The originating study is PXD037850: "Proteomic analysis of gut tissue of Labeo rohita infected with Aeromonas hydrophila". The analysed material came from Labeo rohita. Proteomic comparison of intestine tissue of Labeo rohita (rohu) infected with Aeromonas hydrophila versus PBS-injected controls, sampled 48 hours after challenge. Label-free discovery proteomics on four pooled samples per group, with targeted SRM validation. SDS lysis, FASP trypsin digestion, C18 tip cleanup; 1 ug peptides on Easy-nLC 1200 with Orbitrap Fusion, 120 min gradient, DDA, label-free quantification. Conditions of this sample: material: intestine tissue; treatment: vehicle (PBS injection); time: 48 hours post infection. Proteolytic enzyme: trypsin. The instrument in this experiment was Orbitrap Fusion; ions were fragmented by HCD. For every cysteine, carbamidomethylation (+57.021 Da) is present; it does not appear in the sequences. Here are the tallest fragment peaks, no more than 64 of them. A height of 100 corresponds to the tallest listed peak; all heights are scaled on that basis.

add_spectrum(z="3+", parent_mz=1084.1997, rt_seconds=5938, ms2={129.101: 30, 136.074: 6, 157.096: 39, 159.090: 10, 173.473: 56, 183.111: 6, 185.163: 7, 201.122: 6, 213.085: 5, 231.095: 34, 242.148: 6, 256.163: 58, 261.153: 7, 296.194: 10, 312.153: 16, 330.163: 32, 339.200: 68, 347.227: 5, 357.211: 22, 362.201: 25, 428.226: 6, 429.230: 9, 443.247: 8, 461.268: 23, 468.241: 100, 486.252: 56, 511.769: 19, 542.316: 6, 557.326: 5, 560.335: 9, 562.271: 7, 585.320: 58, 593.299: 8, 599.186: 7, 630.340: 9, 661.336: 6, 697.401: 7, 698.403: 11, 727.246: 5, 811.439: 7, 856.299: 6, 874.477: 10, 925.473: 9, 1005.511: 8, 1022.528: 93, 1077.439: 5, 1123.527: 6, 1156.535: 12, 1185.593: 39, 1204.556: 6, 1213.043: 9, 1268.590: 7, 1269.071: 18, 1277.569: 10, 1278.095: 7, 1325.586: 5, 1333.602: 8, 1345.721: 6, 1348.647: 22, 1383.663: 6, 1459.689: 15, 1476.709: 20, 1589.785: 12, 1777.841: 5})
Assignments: 129.101 = a(1), 136.074 = Imm-Y, 157.096 = b(1), 159.090 = Imm-W, 183.111 = internal VT-H2O, 201.122 = internal VT, 213.085 = internal TE-H2O, 231.095 = internal TE, 242.148 = internal IQ, 256.163 = b(2), 261.153 = y(2), 312.153 = internal VTE-H2O, 330.163 = internal VTE, 339.200 = b(3)-H2O, 357.211 = b(3), 362.201 = y(3), 428.226 = internal WIQ, 429.230 = internal VTEV, 443.247 = internal TEVI, 461.268 = y(4), 468.241 = b(4)-H2O, 486.252 = b(4), 511.769 = y(9)++, 557.326 = a(5), 560.335 = y(5), 562.271 = internal PNNHV, 585.320 = b(5), 593.299 = y(10)++, 661.336 = internal PNNHVV, 697.401 = y(6), 698.403 = b(6), 811.439 = y(7), 925.473 = y(8), 1005.511 = y(9)-NH3, 1022.528 = y(9), 1185.593 = y(10), 1213.043 = y(20)++, 1348.647 = y(11), 1459.689 = y(12)-NH3, 1476.709 = y(12), 1589.785 = y(13)
Leading candidate: [Carbamyl]-LVTEVIQNGDDFTWIQYYPNNHVVTNK (fairly high, 90%)
Mods: carbamylation on the N-terminus
Molecular formula: C147H216N38O46
Calculated mass: 3249.5731 Da
Error: +1.3 ppm
Intensity explained: 81%
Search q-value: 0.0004
Protein: Gastrotropin-like protein (ROHU_003058, A0A498LG54)
Organism: Labeo rohita
Neutral mass: 3249.577 Da